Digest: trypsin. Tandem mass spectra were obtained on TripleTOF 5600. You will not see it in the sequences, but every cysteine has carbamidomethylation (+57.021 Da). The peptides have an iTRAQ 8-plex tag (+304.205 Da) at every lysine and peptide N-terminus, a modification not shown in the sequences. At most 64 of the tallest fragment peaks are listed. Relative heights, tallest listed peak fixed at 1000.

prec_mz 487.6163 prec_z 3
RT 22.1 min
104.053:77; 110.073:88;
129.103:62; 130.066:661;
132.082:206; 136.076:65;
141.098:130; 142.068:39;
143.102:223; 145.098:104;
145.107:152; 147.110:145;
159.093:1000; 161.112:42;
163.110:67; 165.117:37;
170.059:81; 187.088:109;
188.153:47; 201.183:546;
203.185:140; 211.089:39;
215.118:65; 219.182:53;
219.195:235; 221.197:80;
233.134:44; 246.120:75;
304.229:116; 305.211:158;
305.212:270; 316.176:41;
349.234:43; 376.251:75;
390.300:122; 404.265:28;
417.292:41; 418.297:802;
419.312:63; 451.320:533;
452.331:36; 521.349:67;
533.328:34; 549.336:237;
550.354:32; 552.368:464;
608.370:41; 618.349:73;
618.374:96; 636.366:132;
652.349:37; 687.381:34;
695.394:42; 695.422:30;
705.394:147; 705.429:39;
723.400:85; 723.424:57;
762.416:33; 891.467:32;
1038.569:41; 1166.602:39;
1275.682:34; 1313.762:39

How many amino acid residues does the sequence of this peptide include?
Residue count: 7.

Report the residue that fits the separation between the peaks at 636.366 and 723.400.
Taking the difference yields 87.034, in agreement with serine (S), residue mass 87.032.

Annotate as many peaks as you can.
y1 +K 451.320, y2 +T 552.368, b1 +L 418.297, b2 +M 549.336, b3 +S 636.366, b4 +S 723.400, b3-H2O 618.349, b4-H2O 705.394, b5-H2O 891.467, a1 390.300, a2 521.349, a3 608.370, imm(M) 104.053, imm(W) 159.093, intact tag 305.212

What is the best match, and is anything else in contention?
1. LMSSWTK 99%

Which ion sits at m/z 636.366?
m/z 636.366 is labelled b3, which refers to the first 3 residues (LMS), charge 1+.

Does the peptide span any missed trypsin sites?
None were missed.

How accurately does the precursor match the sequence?
The computed m/z is 487.6179; the error is therefore -3.3 ppm.

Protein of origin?
Aminopeptidase (Ahy_A08g038721, A0A445BU74), residues 447 to 453; it is shared, with other genes numbering 1.